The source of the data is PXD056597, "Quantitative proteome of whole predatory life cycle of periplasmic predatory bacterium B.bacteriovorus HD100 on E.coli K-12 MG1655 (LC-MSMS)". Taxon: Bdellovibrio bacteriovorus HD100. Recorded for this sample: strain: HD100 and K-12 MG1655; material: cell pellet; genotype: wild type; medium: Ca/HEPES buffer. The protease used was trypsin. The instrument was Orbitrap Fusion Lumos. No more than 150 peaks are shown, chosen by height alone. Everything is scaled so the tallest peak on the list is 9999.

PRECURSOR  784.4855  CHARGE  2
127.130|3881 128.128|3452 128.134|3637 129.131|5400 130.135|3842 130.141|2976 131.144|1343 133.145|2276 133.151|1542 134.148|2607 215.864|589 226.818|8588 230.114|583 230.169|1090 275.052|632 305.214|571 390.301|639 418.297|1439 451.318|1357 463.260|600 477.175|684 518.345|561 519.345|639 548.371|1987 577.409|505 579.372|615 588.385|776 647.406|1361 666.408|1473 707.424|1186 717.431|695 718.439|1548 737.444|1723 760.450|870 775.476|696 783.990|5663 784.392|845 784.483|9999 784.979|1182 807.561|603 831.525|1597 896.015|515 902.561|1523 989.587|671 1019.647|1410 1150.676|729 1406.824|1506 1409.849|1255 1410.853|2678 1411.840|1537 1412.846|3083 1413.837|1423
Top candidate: (tmtpro)-LTQAIASQK(tmtpro)
Confidence in the match: almost certain
PTMs: a TMTpro tag on the N-terminus and a TMTpro tag on K9
Theoretical neutral mass: 1566.9590 Da
Mass error: -1.7 ppm
Bond coverage: 8 of 8
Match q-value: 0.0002
Source protein: Threonine ammonia-lyase (ilvA, Q6MP14)
Position in protein: 343-351
Neutral mass: 1566.956 Da
Labelled peaks: 784.483 = precursor^2+; 129.131 = reporter; 127.130 = reporter; 130.135 = reporter; 128.134 = reporter; 128.128 = reporter; 130.141 = reporter; 134.148 = reporter; 133.145 = reporter; 737.444 = y4; 831.525 = b5; 718.439 = b4; 133.151 = reporter; 902.561 = b6; 666.408 = y3; 418.297 = b1; 647.406 = b3; 451.318 = y1; 131.144 = reporter; 784.979 = precursor^2+ isotope; 1150.676 = y8; 775.476 = precursor-H2O^2+; 989.587 = b7; 390.301 = a1; 519.345 = b2; 579.372 = y2; 305.214 = intact tag